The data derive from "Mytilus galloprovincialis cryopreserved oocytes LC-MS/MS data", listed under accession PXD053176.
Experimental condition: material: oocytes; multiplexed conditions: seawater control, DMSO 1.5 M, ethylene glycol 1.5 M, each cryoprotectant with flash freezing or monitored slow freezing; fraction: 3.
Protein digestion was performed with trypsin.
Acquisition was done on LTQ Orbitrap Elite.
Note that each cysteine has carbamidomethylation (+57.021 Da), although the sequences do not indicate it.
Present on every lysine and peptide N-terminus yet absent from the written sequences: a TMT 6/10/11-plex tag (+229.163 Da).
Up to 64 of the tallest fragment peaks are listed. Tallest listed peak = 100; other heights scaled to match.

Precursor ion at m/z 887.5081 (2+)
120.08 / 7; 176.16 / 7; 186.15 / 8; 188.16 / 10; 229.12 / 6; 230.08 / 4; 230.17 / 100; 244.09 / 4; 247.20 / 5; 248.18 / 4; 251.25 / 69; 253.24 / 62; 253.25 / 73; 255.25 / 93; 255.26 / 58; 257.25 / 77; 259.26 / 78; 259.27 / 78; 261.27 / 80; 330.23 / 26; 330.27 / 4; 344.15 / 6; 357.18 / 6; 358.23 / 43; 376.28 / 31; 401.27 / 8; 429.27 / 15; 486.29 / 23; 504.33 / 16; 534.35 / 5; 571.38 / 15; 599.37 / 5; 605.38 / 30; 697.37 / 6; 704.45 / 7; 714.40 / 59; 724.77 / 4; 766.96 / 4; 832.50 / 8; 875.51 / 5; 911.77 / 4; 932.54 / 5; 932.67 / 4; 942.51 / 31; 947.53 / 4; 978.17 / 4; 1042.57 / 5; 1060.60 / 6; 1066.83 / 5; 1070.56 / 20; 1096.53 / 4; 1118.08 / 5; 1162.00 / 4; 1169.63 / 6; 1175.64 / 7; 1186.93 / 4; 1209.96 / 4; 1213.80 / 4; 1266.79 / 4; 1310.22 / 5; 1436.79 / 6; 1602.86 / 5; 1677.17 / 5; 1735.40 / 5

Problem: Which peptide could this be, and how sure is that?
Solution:
1. QAGIDIDQVTQK: almost certain, 99%

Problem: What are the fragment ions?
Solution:
230.17: cleaved tag
330.23: a1+
344.15: DID internal
357.18: IDQ internal
358.23: b1+
376.28: y1+
401.27: a2+
429.27: b2+
486.29: b3+
504.33: y2+
571.38: a4+
599.37: b4+
605.38: y3+
697.37: b5-NH3+
704.45: y4+
714.40: b5+
832.50: y5+
942.51: b7+
947.53: y6+
1042.57: a8+
1060.60: y7+
1070.56: b8+
1169.63: b9+
1175.64: y8+

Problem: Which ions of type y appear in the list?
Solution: y1, y2, y3, y4, y5, y6, y7 and y8.

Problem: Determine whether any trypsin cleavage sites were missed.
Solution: Zero.

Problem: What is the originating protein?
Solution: Sulfite oxidase (MGAL_10B073929, A0A8B6CNQ4), residues 342 to 353.